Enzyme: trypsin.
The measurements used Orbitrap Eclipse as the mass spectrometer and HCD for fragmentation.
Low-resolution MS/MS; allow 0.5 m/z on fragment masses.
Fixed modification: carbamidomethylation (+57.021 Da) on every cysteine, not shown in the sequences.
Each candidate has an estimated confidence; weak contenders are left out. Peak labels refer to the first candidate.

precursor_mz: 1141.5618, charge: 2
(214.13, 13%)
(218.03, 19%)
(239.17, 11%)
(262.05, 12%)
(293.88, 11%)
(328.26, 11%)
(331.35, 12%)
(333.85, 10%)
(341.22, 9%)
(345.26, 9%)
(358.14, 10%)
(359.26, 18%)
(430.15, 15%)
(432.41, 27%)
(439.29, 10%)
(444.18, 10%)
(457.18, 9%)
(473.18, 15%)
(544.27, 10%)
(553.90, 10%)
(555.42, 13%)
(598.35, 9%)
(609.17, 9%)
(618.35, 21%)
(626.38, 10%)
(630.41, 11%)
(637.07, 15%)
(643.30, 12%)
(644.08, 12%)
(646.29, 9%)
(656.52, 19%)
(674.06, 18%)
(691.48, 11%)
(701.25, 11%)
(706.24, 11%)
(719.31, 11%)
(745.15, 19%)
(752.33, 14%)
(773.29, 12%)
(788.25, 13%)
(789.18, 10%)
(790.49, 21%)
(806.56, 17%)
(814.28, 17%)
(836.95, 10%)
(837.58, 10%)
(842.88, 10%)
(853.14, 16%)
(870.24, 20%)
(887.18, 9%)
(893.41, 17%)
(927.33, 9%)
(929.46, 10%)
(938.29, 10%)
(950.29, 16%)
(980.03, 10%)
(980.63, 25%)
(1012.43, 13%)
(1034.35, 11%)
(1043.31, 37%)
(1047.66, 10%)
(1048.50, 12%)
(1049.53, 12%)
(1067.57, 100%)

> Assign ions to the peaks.
y2 +AK (218.03); y3 +I (331.35); y4 +T (432.41); y6 +SV (618.35); y8 +TS (806.56); y9 +S (893.41); y10 +S (980.63); y11 +S (1067.57); b2 +VN (214.13); b3 +N (328.26); b4 +E (457.18); b6 +DA (643.30); b7 +F (790.49); b4-H2O (439.29); b6-NH3 (626.38); b7-NH3 (773.29); a5 (544.27)

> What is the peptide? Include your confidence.
#1 VNNEDAFNPTISSSTSSVTIAK (99%)

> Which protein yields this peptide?
Epidermal growth factor receptor substrate 15 (Eps15, P42567), residues 735 to 756.

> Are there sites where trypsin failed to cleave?
No missed sites.